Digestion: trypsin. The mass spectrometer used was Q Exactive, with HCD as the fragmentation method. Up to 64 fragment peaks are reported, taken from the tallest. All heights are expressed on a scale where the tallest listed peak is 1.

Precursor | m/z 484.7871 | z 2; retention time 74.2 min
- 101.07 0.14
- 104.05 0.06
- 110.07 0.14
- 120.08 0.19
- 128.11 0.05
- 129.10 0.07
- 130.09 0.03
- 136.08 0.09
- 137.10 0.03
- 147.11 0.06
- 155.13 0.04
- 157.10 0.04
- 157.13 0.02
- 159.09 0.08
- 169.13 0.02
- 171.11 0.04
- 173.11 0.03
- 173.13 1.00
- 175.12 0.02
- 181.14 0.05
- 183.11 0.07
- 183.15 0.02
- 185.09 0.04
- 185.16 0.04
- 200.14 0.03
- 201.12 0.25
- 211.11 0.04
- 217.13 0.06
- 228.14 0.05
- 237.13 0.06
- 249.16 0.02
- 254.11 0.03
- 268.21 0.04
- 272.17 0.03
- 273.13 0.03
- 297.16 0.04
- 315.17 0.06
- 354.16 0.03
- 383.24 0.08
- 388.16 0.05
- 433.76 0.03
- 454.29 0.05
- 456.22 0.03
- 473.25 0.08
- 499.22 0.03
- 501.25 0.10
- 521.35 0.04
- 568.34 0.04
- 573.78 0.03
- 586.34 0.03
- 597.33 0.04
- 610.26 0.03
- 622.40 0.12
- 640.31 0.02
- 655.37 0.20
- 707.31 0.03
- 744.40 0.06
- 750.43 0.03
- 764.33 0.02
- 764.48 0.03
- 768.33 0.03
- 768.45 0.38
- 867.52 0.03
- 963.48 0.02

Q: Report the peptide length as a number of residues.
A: A total of 8 residues.

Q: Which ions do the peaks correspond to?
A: y1 +K(+8) at 155.13, y2 +I at 268.21, y3 +W at 454.29, y4 +N at 568.34, y5 +S at 655.37, y6 +I at 768.45, y7 +V at 867.52, b2 +TV at 201.12, b2-H2O at 183.11, a2 at 173.13, int. ISN-H2O at 297.16, int. ISN at 315.17, int. SNW at 388.16, int. ISNW at 501.25, imm(W) at 159.09

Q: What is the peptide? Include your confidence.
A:
#1 TVISNWIK(+8)	firm

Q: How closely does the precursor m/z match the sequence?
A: The computed m/z is 484.7864; the error is therefore +1.5 ppm.

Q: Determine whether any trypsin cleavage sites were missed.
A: No site was missed.

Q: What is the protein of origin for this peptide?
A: Crooked neck-like protein 1 (CRNKL1, Q9BZJ0), residues 240 to 247.

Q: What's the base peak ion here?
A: m/z 173.13 corresponds to a2, i.e. the first 2 residues (TV), charge 1+, minus CO.